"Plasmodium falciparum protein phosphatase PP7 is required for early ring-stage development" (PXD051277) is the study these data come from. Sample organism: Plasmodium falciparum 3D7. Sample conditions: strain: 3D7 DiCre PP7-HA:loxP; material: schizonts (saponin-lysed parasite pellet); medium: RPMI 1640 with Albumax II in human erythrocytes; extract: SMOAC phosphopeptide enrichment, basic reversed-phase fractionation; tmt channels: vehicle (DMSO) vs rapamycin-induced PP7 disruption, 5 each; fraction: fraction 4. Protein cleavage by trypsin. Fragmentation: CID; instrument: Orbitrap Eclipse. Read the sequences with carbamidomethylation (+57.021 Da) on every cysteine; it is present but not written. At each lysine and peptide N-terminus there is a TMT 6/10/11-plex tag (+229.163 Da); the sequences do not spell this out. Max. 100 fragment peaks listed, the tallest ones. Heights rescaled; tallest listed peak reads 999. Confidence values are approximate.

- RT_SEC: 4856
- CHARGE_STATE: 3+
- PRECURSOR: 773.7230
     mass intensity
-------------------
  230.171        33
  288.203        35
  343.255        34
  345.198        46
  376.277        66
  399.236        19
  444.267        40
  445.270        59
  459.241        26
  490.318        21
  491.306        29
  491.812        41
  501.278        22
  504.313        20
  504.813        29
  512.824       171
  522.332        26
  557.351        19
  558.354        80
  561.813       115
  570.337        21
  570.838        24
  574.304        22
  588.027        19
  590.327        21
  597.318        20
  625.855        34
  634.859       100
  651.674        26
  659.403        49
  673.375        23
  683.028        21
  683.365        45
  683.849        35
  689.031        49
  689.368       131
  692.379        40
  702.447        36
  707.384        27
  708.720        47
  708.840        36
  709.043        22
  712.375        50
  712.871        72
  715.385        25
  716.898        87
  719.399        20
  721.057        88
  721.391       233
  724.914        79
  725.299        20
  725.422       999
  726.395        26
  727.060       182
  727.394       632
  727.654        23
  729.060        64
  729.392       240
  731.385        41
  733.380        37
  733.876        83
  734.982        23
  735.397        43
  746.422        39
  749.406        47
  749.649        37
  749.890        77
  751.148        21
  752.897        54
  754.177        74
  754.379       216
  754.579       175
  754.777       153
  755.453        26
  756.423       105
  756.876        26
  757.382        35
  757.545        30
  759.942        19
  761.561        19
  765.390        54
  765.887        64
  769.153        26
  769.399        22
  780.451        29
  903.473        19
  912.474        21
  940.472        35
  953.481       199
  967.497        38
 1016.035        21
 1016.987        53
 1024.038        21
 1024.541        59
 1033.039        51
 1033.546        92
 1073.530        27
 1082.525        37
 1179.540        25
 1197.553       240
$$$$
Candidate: LYSGTSDEDLRS[Phospho]LRELR
Match confidence: very high, 99%
Calculated monoisotopic mass: 2318.1470 Da
Precursor mass error: +0.1 ppm
Share of listed intensity explained: 18%
Backbone bonds with an ion: 6 of 16
Protein: DIP13 homolog, putative (PF3D7_1366100, C0H5K7)
Position in protein: 107-123
Protein's organism: Plasmodium falciparum
Neutral mass: 2318.147 Da
Assigned peaks: 288.203 -> y2 +LR, 561.813 -> y8++, 683.849 -> y10++ +ED, 343.255 -> b1 +L, 953.481 -> b7, 1082.525 -> b8 +E, 1197.553 -> b9 +D, 733.876 -> b11++ +LR, 399.236 -> y3-H2O, 755.453 -> y6-H3PO4, 512.824 -> y8-H3PO4++, 570.337 -> y9-H3PO4++, 634.859 -> y10-H3PO4++, 692.379 -> y11-H3PO4++, 1179.540 -> b9-H2O, 967.497 -> b15-H3PO4++, 1024.038 -> b16-H3PO4++, 230.171 -> tag ion, 570.838 -> y9-H3PO4++ 13C